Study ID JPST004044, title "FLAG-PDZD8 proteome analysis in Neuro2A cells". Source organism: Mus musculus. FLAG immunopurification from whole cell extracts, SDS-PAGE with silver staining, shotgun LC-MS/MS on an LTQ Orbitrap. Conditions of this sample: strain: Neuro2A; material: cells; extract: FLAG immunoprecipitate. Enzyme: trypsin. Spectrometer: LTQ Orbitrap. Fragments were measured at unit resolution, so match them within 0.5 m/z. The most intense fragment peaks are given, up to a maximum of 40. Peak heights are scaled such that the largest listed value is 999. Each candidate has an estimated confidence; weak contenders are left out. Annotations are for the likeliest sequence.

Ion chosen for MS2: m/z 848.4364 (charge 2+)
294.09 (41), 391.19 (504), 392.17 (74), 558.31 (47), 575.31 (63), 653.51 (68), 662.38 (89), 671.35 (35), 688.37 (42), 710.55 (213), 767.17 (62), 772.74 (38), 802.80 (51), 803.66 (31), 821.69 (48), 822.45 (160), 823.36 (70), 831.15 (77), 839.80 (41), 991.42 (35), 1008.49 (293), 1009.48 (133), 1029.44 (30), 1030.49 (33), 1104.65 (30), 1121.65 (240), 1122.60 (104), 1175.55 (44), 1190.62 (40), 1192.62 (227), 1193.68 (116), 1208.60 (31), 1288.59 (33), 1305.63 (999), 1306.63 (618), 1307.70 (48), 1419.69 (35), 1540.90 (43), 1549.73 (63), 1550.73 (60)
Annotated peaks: 294.09 -> y2 +FK, 662.38 -> y5 +RDP, 822.45 -> y6 +C[+57.0215], 1008.49 -> y7 +W, 1121.65 -> y8 +L, 1192.62 -> y9 +A, 1305.63 -> y10 +I, 1419.69 -> y11 +N, 710.55 -> y11^2, 575.31 -> b5, 688.37 -> b6 +L, 1190.62 -> b9 +WC[+57.0215]R, 1549.73 -> b12 +DPF, 991.42 -> y7-NH3, 1104.65 -> y8-NH3, 1175.55 -> y9-NH3, 558.31 -> b5-NH3, 671.35 -> b6-NH3, 391.19 -> y3 or b3, 823.36 -> y6 M+1, 1009.48 -> y7 M+1, 1122.60 -> y8 M+1, 1193.68 -> y9 M+1, 1306.63 -> y10 M+1, 1550.73 -> b12 M+1
Suggested sequence: YLNIALWC[+57.0215]RDPFK
How sure: 99%
Modified residues: carbamidomethylation on C8
Molecular formula: C80H118N20O19S
Theoretical neutral mass: 1694.8603 Da
Explained intensity: 86%
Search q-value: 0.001
Observed mass: 1694.858 Da